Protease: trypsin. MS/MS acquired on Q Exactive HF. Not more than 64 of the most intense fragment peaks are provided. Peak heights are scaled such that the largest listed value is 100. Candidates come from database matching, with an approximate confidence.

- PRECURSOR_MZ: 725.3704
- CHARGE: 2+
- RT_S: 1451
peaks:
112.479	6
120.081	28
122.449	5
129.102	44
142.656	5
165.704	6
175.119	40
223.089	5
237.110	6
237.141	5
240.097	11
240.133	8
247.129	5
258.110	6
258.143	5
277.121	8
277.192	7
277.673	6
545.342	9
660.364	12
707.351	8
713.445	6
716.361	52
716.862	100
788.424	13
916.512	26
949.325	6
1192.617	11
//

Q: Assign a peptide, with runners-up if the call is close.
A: QEFEKQDELKR (secure, 99%)

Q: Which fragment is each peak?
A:
  175.119 y1
  545.342 y4
  660.364 y5
  788.424 y6
  916.512 y7
  1192.617 y9
  258.110 b2
  240.097 b2-18
  716.361 prec-18(2+)
  716.862 prec-17(2+)
  240.133 internal EK-18
  258.143 internal EK
  120.081 imm F